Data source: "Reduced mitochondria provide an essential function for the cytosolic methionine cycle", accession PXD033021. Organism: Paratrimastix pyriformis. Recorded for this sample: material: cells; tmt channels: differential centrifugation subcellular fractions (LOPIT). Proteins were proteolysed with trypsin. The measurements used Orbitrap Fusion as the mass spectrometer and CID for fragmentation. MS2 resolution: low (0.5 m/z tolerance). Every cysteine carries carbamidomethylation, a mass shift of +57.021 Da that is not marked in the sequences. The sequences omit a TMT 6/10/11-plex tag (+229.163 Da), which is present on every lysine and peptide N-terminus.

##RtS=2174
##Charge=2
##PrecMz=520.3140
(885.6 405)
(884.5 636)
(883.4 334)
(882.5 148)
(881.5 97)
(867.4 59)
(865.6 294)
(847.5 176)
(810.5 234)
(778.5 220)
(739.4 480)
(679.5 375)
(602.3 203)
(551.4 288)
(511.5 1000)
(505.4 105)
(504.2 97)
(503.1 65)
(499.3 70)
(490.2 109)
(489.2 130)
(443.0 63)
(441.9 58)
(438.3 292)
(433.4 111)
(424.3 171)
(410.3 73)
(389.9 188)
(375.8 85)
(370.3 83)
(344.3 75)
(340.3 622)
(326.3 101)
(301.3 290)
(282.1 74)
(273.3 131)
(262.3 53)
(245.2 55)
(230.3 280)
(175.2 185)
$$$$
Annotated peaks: 175.2: y1+ +R, 262.3: y2+ +S, 489.2: y4+ +QV, 602.3: y5+ +L, 739.4: y6+ +H, 370.3: y6++, 301.3: b1+ +A, 438.3: b2+ +H, 551.4: b3+ +L, 679.5: b4+ +Q, 340.3: b4++, 778.5: b5+ +V, 389.9: b5++, 865.6: b6+ +S, 433.4: b6++, 344.3: y3-NH3+, 847.5: b6-H2O+, 273.3: a1+, 410.3: a2+, 511.5: parent-H2O++
Peptide candidates:
1) AHLQVSR [very high, 99%]
Mods: only the fixed ones
Explained intensity: 62%
Bond coverage: 6 of 6
Precursor neutral mass: 1038.613 Da
Residues the ladder does not order: none